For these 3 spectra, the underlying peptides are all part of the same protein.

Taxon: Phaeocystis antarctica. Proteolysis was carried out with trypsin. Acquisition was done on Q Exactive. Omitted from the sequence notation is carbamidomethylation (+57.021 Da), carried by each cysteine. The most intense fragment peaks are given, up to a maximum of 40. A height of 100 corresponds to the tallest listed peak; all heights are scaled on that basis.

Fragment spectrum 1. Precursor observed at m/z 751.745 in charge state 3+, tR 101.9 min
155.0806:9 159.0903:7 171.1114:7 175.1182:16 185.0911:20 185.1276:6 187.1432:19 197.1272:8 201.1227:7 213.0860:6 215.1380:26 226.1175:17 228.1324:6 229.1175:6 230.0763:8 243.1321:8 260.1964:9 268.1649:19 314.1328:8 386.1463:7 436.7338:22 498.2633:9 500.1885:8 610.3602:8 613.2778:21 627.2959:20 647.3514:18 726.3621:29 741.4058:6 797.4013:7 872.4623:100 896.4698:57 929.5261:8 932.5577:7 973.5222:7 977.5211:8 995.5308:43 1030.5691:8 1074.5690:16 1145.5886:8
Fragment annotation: {"y_2": 260.1964, "y_3++": 187.1432, "y_5": 647.3514, "y_7": 872.4623, "y_7++": 436.7338, "y_9": 1074.5690, "y_10": 1145.5886, "b_2": 197.1272, "b_7": 726.3621, "b_9": 896.4698, "b_10": 995.5308, "b_10-H2O": 977.5211, "internal LG": 171.1114, "internal PD-CO": 185.0911, "internal LA": 185.1276, "internal PD": 213.0860, "internal TL": 215.1380, "internal PQ": 226.1175, "internal NI": 228.1324, "internal EL": 243.1321, "internal PDT": 314.1328, "internal PQC": 386.1463, "internal PQCN": 500.1885, "internal PQCNI": 613.2778, "internal PDTLAE": 627.2959}
ID: VPDTLAELGVLATTPQCNIIK
Posterior probability: 0.99

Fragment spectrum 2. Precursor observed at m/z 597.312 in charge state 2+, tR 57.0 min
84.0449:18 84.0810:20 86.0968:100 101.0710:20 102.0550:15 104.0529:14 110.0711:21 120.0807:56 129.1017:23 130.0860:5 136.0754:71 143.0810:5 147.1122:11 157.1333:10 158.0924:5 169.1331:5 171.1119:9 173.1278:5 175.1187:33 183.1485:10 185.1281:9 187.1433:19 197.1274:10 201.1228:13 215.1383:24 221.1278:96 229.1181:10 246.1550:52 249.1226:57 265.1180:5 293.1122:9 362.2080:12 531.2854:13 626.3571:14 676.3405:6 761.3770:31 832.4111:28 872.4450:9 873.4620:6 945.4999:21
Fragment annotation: {"y_1": 175.1187, "y_2": 246.1550, "y_5": 531.2854, "y_7": 761.3770, "y_8": 832.4111, "y_9": 945.4999, "b_2": 249.1226, "b_3": 362.2080, "y_1-NH3": 158.0924, "a_2": 221.1278, "internal LA-CO": 157.1333, "internal VA": 171.1119, "internal LA": 185.1281, "internal EV-CO": 201.1228, "internal EV": 229.1181, "Imm-E-H2O": 84.0449, "Imm-L/I": 86.0968, "Imm-E": 102.0550, "Imm-F": 120.0807}
ID: TFLATEVADAR
Posterior probability: 0.99

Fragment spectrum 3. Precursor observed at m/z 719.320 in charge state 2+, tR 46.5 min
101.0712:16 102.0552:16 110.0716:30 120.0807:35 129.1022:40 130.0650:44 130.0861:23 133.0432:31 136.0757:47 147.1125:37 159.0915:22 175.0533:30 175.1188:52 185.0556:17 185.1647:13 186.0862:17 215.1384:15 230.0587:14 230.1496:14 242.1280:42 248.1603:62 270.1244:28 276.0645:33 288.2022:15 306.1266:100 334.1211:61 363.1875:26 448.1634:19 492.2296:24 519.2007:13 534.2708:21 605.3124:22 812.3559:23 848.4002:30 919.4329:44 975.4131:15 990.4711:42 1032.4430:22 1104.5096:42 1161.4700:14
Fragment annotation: {"y_1": 147.1125, "y_2": 248.1603, "y_3": 363.1875, "y_4": 492.2296, "y_5": 605.3124, "y_7": 848.4002, "y_8": 919.4329, "y_9": 990.4711, "y_10": 1104.5096, "b_2": 334.1211, "b_3": 448.1634, "b_4": 519.2007, "y_1-H2O": 129.1022, "y_1-NH3": 130.0861, "y_2-H2O": 230.1496, "b_2-CH4SO": 270.1244, "a_2": 306.1266, "internal NA": 186.0862, "Imm-E": 102.0552, "Imm-W": 159.0915}
ID: M[Oxidation]WNAANELEDTK
Posterior probability: 0.99

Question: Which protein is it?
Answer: Isocitrate dehydrogenase (NADP(+)) (PANT1444_LOCUS1262, A0A7S0H6H7).

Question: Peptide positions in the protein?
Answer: VPDTLAELGVLATTPQCNIIK (86-106), TFLATEVADAR (259-269), MWNAANELEDTK (388-399).

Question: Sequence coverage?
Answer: Coverage by residue: 44 of 761 (6%).